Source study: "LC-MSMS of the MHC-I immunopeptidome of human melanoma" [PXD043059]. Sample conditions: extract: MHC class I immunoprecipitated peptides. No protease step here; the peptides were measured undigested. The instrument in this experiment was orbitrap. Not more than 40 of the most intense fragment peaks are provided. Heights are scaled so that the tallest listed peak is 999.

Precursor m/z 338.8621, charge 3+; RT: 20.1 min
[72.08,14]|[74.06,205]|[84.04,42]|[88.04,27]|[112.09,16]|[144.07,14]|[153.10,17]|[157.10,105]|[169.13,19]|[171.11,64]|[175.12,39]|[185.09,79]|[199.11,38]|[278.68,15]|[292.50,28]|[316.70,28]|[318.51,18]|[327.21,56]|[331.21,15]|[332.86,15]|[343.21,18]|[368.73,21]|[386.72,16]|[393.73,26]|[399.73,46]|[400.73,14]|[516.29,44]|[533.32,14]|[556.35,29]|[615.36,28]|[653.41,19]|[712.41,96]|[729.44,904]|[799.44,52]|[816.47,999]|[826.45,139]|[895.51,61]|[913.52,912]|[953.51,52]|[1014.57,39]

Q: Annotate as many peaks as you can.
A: 72.08 -> imm. V; 74.06 -> a(1); 112.09 -> imm. R-NH3; 157.10 -> PS-CO internal; 171.11 -> a(2); 175.12 -> y(1); 185.09 -> PS internal; 199.11 -> b(2); 316.70 -> y(5)++; 332.86 -> precursor-H2O+++; 399.73 -> y(7)-H2O++; 516.29 -> y(4)-NH3; 533.32 -> y(4); 615.36 -> y(5)-NH3; 712.41 -> y(6)-NH3; 729.44 -> y(6); 799.44 -> y(7)-NH3; 816.47 -> y(7); 895.51 -> y(8)-H2O; 913.52 -> y(8); 1014.57 -> precursor

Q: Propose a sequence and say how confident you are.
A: TPSPVTRTR [almost certain]

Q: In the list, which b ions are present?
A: b2.

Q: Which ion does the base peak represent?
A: At m/z 816.47: y(7), corresponding to the last 7 residues (SPVTRTR), charge 1+.

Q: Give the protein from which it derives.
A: Rho GTPase-activating protein 7 (DLC1, Q96QB1), residues 755 to 763.